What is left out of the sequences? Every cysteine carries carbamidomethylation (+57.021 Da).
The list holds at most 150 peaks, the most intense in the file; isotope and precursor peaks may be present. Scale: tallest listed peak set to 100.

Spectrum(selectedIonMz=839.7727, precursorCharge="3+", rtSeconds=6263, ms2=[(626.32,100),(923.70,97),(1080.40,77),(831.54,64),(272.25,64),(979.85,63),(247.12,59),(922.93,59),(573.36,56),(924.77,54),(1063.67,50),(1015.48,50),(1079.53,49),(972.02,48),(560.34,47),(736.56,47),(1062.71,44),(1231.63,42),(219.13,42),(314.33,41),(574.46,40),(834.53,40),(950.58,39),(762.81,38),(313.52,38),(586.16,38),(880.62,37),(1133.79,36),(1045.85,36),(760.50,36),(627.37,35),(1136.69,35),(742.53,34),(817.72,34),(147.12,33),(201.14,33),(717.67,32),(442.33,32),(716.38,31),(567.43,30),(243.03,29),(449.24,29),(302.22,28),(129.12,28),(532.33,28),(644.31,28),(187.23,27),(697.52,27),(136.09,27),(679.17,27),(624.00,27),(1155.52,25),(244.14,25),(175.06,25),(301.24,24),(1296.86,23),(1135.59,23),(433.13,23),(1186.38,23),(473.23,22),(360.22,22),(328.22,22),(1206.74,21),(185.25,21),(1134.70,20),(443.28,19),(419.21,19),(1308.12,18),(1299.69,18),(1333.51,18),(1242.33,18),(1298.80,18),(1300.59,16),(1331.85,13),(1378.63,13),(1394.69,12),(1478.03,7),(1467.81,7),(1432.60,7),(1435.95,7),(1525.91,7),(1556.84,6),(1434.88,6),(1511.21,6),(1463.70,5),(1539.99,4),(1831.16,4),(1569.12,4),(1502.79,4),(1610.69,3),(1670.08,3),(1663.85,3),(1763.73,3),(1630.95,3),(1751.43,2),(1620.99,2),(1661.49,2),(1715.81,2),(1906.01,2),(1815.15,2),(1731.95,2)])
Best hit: DMIEAISFSNLYAPEHLIINVK, 99%
Bonds covered: 13 of 21
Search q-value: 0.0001
Order not fixed by the main ion series: D1-M2, I3-E4, F8-S9, N10-L11, P14-E15, H16-L17, I19-V21
Interpreted peaks:
- y1-H2O, 129.12
- Y immonium, 136.09
- y1, 147.12
- a2, 219.13
- b2, 247.12
- y3 or b3, 360.22
- y7 2+, 419.21
- y11 3+, 433.13
- y4, 473.23
- b5, 560.34
- y10 2+, 567.43
- y5, 586.16
- b7, 760.50
- y13 2+, 762.81
- y16 2+, 922.93
- y17 2+, 979.85
- y18 2+, 1015.48
- y9, 1062.71
- b19 2+ or y19 2+, 1079.53
- y10, 1133.79
- y10 isotope, 1134.70
- b21 2+, 1186.38
- y11, 1296.86
- b15-H2O, 1663.85

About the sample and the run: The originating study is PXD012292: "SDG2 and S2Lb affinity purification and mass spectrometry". The sample under study is from Arabidopsis thaliana. Sample details: material: seedlings; time: 10 days old. Proteolysis: trypsin. For these measurements the instrument was Orbitrap Fusion. The fragment scans are low resolution (about ±0.5 m/z).